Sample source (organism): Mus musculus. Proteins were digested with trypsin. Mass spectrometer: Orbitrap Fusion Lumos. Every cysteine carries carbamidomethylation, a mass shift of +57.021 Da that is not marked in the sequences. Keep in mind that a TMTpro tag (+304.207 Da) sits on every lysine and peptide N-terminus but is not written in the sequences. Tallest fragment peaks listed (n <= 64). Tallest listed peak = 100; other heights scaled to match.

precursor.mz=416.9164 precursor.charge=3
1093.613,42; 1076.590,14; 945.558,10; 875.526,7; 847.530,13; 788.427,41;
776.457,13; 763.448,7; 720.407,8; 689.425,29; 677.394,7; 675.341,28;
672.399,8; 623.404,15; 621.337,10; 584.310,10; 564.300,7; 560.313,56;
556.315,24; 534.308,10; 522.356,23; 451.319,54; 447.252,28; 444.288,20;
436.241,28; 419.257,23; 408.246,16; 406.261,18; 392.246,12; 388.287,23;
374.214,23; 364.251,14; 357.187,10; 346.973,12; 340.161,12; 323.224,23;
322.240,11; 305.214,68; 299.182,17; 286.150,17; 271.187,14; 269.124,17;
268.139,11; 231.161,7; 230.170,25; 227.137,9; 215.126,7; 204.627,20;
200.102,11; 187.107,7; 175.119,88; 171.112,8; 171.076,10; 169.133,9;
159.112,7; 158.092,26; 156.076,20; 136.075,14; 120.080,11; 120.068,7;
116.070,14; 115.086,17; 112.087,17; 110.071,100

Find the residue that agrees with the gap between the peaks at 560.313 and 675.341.
The difference is 115.028, which corresponds to aspartate (D), residue mass 115.027.

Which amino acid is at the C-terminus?
That is arginine (R).

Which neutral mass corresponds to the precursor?
By the relation M = (m/z − 1.00728) × 3, M is 1247.727 Da.

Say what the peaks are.
175.119 = y1 +R, 374.214 = y3 +AQ, 560.313 = y5 +SV, 675.341 = y6 +D, 788.427 = y7 +I, 231.161 = b1(2+) +R, 689.425 = b3 +ID, 776.457 = b4 +S, 875.526 = b5 +V, 158.092 = y1-NH3, 286.150 = y2-NH3, 357.187 = y3-NH3, 672.399 = b3-NH3, 847.530 = a5, 112.087 = imm. R-NH3, 305.214 = intact tag

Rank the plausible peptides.
RIDSVAQR (99%)

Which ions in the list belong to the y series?
y1, y3, y5, y6 and y7.

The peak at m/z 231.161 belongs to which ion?
It is b1(2+) at m/z 231.161: the first residue (R), charge 2+.

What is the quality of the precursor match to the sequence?
Calculated m/z: 416.9163; error: +0.2 ppm.